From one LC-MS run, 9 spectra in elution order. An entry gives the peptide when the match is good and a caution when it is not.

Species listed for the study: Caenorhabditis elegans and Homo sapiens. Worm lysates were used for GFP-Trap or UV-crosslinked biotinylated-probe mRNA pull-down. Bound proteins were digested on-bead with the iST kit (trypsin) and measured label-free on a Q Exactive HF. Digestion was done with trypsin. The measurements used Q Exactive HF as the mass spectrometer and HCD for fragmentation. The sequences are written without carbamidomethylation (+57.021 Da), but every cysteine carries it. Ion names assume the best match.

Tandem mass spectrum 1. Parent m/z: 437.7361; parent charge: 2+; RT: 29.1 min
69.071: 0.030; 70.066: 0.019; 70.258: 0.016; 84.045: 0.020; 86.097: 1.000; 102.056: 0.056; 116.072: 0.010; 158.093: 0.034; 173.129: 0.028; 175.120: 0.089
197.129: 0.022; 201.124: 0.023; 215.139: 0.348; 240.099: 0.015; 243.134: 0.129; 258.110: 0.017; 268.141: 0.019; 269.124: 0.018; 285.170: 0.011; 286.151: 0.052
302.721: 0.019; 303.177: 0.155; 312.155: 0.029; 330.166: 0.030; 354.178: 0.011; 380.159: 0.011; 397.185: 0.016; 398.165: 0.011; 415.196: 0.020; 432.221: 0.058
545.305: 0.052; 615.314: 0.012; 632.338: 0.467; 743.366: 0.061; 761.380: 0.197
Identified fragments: 175.12 [y1 +R] | 303.18 [y2 +Q] | 432.22 [y3 +E] | 545.31 [y4 +L] | 632.34 [y5 +S] | 761.38 [y6 +E] | 243.13 [b2 +IE] | 330.17 [b3 +S] | 158.09 [y1-NH3] | 285.17 [y2-H2O] | 286.15 [y2-NH3] | 415.20 [y3-NH3] | 615.31 [y5-NH3] | 743.37 [y6-H2O] | 312.16 [b3-H2O] | 215.14 [a2] | 173.13 [int. SL-CO] | 201.12 [int. SL] | 240.10 [int. EQ-H2O] | 258.11 [int. EQ] | 84.05 [imm E-H2O] | 86.10 [imm L/I] | 102.06 [imm E]
Call: IESLEQR
Reliability: likely
Next best: LESLEQR (long shot)
The I/L forms fit the peaks equally well.
Neutral mass: 873.458 Da

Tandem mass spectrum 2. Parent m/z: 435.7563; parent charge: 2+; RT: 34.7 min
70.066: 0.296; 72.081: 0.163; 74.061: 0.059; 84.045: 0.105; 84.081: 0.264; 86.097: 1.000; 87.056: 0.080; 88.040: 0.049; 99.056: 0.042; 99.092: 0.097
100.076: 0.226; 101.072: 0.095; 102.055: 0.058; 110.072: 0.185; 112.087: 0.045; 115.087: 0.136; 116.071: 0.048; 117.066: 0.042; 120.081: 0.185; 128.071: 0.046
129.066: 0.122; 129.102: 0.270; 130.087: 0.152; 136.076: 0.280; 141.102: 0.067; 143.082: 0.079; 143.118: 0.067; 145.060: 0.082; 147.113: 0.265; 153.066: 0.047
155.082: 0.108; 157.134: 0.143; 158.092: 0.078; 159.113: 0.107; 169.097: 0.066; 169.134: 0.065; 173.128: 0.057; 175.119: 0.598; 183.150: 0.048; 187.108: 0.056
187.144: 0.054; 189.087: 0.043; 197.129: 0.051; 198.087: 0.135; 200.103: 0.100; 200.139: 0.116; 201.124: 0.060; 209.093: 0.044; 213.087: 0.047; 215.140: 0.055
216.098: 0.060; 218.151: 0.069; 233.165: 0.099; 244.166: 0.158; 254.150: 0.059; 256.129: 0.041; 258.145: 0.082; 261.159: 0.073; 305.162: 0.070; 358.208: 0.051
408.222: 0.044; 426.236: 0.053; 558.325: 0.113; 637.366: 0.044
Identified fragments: none
Call: not identified
Neutral mass: 869.498 Da

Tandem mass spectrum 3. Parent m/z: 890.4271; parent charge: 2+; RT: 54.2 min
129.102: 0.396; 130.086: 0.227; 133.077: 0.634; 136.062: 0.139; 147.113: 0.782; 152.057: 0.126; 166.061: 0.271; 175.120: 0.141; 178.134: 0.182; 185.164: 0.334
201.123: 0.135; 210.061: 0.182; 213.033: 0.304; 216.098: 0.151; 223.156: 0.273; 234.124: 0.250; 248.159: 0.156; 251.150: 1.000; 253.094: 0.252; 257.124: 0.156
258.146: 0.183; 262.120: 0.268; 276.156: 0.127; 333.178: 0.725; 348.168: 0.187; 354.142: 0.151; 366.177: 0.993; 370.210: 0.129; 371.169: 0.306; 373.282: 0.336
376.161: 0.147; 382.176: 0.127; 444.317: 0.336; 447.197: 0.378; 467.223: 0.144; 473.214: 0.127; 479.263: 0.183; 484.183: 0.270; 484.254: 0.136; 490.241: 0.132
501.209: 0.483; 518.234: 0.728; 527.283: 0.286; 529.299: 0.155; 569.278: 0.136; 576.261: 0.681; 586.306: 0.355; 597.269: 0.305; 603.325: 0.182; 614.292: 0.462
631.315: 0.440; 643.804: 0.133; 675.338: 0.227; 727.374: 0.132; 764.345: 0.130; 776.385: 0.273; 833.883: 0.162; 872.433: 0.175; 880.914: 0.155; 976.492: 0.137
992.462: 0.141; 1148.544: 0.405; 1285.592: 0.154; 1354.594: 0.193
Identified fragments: none
Call: no peptide assigned
Neutral mass: 1778.840 Da

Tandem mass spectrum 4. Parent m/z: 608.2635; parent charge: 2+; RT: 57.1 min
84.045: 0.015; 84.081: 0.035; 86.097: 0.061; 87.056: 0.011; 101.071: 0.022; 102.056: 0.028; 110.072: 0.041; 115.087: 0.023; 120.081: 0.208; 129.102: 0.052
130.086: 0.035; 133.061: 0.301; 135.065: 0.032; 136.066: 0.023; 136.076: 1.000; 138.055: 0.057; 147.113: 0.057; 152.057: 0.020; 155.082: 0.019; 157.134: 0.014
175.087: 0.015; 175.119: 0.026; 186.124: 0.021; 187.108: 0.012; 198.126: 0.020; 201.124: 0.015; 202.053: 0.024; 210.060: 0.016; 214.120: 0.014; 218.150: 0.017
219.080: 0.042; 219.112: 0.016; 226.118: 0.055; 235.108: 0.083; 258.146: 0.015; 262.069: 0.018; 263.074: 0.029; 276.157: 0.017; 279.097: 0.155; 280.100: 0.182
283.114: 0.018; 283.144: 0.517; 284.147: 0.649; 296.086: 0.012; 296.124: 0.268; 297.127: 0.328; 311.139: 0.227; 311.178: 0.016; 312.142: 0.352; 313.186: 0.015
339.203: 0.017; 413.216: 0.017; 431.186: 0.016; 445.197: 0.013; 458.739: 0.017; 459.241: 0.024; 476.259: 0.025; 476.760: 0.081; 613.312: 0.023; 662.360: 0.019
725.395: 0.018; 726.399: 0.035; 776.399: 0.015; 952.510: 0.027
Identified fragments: none
Call: no reliable match
Neutral mass: 1214.512 Da

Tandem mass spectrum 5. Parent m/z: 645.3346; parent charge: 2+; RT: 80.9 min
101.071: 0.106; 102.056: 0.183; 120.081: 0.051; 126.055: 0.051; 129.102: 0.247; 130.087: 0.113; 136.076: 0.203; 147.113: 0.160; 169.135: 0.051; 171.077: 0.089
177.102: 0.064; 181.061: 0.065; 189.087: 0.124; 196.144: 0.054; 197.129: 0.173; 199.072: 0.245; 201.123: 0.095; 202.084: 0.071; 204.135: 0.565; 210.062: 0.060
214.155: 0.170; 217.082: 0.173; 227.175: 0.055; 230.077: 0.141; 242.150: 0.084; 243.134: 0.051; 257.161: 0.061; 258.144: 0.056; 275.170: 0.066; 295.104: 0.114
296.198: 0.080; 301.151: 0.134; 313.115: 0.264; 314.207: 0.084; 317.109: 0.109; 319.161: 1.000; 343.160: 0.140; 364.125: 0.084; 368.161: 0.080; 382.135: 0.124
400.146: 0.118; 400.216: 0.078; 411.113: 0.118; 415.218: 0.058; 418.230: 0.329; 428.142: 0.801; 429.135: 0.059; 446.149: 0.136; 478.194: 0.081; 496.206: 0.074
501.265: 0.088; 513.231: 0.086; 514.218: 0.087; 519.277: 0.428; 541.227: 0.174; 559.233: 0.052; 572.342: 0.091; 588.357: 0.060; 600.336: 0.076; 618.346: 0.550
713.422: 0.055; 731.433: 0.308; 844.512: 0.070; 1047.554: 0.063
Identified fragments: 147.11 [y1 +K] | 275.17 [y2 +Q] | 217.08 [b2 +TD] | 129.10 [y1-H2O] | 130.09 [y1-NH3] | 257.16 [y2-H2O] | 258.14 [y2-NH3] | 199.07 [b2-H2O] | 313.12 [b3-H2O] | 400.15 [b4-H2O] | 513.23 [b5-H2O] | 514.22 [b5-NH3] | 189.09 [a2] | 101.07 [imm Q] | 102.06 [imm E]
Call: TDNSILEEIQK
Reliability: likely
Neutral mass: 1288.655 Da

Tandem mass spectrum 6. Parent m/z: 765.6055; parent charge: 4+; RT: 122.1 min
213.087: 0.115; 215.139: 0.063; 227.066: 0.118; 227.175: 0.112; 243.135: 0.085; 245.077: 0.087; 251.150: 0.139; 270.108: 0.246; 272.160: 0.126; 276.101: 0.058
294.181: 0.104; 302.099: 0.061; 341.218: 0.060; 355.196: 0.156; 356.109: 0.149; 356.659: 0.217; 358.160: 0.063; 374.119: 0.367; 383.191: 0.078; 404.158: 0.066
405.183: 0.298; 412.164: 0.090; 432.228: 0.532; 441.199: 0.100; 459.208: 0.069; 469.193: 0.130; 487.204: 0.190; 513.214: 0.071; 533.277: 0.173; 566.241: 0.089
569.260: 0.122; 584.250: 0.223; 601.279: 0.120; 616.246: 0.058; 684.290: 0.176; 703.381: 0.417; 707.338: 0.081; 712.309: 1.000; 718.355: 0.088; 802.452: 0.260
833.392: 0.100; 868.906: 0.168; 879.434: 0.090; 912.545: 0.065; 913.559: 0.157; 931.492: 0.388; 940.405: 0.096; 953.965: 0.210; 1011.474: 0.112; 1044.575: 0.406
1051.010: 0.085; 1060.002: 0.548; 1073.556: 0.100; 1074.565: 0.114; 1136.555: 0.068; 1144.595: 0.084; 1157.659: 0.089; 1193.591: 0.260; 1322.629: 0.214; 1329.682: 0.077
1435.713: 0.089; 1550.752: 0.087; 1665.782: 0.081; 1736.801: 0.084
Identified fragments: none
Call: no peptide assigned
Neutral mass: 3058.393 Da

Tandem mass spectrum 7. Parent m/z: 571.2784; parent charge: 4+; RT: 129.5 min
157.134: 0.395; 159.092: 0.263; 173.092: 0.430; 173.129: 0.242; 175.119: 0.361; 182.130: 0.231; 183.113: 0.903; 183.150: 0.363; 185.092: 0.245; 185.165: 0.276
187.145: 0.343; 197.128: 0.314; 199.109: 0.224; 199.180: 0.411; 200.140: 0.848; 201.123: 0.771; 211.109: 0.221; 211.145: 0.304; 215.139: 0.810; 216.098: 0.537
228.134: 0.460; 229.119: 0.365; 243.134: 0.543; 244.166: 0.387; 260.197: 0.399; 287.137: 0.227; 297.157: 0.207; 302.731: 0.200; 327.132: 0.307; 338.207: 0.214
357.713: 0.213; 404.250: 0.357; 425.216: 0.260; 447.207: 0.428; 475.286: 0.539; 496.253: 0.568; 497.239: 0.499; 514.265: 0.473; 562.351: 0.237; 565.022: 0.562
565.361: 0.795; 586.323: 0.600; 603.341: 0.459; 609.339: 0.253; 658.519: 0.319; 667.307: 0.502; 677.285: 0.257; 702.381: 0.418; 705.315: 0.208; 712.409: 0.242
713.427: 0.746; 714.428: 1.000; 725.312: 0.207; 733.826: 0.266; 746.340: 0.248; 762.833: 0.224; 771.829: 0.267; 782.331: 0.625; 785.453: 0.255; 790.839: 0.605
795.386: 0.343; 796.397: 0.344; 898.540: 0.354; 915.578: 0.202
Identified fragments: none
Call: no peptide assigned
Neutral mass: 2281.084 Da

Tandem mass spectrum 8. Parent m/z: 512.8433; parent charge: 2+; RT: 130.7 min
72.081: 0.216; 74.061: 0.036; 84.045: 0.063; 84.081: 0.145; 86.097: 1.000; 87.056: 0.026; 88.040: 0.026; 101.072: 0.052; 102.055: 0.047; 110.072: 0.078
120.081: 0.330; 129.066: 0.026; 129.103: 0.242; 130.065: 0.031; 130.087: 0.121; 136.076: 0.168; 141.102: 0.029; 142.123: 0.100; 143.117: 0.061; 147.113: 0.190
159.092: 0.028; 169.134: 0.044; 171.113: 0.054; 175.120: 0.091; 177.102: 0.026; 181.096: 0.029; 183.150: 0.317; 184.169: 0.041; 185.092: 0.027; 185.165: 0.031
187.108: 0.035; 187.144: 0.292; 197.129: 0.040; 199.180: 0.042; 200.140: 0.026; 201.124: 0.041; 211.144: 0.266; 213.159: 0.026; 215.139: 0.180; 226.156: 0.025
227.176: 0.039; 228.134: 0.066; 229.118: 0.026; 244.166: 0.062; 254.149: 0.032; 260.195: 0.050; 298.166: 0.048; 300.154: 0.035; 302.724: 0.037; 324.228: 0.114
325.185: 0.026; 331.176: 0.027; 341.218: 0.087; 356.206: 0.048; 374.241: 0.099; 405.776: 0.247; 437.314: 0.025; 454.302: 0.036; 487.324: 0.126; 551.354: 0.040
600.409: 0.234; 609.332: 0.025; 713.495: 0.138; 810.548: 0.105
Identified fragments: 147.11 [y1 +K] | 260.20 [y2 +L] | 374.24 [y3 +N] | 487.32 [y4 +I] | 244.17 [y4 2+] | 600.41 [y5 +I] | 713.50 [y6 +L] | 810.55 [y7 +P] | 405.78 [y7 2+] | 215.14 [b2 +IT] | 129.10 [y1-H2O] | 130.09 [y1-NH3] | 197.13 [b2-H2O] | 187.14 [a2] | 183.15 [int. PL-CO] | 199.18 [int. LI-CO] | 200.14 [int. IN-CO] | 211.14 [int. PL] | 227.18 [int. LI] | 228.13 [int. IN] | 324.23 [int. PLI] | 341.22 [int. IIN] | 437.31 [int. PLII] | 454.30 [int. LIIN] | 551.35 [int. PLIIN] | 74.06 [imm T] | 84.08 [imm K-NH3] | 86.10 [imm L/I] | 87.06 [imm N]
Call: ITPLIINLK
Reliability: near certain
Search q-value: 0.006
Taxon: Caenorhabditis elegans
Neutral mass: 1023.672 Da

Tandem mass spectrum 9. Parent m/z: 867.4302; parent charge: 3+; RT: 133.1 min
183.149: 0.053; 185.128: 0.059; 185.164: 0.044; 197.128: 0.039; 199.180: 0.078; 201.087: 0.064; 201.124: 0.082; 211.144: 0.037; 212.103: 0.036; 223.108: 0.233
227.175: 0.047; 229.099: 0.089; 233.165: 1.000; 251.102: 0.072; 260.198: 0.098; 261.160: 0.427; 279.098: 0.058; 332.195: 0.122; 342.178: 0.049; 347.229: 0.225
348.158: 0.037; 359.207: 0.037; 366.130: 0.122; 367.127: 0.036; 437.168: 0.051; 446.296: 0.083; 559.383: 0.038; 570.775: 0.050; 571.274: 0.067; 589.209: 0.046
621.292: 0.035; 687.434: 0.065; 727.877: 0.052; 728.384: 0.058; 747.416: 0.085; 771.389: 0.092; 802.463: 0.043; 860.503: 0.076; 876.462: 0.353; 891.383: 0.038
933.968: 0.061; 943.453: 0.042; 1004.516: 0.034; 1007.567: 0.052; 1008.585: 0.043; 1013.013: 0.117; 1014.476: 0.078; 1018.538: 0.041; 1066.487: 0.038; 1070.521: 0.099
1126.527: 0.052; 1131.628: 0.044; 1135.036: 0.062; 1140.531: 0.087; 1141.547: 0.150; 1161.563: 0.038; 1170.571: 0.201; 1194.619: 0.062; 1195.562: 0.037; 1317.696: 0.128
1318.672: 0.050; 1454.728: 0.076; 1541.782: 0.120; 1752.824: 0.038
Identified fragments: none
Call: unassigned
Neutral mass: 2599.269 Da